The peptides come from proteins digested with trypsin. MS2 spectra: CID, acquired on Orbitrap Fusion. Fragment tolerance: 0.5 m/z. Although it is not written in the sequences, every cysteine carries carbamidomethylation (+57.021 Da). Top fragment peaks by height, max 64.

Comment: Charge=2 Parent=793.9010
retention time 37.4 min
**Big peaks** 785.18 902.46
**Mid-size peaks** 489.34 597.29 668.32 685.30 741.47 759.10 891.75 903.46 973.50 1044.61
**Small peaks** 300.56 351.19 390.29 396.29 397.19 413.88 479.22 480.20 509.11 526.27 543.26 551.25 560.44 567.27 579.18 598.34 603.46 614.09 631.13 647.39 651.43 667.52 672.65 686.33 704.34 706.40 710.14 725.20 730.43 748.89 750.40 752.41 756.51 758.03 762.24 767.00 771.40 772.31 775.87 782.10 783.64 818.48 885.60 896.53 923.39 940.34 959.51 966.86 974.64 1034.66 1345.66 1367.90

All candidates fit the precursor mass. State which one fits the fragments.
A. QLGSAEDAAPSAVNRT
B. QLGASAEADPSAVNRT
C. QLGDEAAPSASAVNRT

C.

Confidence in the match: firm
What each peak is: y3 at 390.29, y4 at 489.34, y5 at 560.44, y6 at 647.39, y9 at 902.46, y10 at 973.50, y11 at 1044.61, y14 at 1345.66, b5 at 543.26, b7 at 685.30, b10 at 940.34, b4-H2O at 396.29, b4-NH3 at 397.19, b5-NH3 at 526.27, b6-NH3 at 597.29, b7-NH3 at 668.32, b10-NH3 at 923.39, precursor-H2O²⁺ at 785.18, b6-NH3 iso1 at 598.34, b7 iso1 at 686.33, y9 iso1 at 903.46, y10 iso1 at 974.64